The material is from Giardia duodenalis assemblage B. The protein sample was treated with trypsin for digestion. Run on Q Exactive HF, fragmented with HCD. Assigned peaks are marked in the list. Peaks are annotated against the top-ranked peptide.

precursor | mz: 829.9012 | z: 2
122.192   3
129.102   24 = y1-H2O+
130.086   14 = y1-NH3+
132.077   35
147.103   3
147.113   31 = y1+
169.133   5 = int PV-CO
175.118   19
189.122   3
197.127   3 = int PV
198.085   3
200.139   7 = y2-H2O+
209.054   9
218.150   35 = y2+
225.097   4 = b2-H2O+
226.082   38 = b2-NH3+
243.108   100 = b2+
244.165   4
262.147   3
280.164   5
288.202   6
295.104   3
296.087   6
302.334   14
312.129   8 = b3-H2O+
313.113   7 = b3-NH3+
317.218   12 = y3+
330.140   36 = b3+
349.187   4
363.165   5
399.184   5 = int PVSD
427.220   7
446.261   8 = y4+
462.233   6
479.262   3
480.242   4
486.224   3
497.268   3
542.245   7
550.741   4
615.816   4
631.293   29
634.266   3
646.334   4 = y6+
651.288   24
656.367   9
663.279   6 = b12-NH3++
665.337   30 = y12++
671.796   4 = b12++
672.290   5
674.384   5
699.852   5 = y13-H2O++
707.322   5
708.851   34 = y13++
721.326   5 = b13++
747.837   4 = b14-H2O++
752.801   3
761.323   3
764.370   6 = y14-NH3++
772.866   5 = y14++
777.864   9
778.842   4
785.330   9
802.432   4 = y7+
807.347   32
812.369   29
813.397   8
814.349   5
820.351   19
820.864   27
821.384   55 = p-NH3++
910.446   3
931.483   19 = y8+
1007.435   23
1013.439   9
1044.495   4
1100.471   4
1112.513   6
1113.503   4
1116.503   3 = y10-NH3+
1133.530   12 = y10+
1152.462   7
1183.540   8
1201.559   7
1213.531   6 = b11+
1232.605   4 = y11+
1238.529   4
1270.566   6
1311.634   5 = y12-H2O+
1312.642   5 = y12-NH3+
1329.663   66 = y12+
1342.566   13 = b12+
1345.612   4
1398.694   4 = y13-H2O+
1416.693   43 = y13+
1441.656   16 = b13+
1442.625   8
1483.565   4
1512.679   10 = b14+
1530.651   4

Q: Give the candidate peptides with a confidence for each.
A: {"NQSPVSDERAEEVAK": 0.99}

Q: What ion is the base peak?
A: The annotation at m/z 243.108 is b2+, which stands for the first 2 residues (NQ), charge 1+.

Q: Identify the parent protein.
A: Rac/Rho-like protein/ Small GTPase (QR46_0137, A0A132P0F4), residues 146 to 160.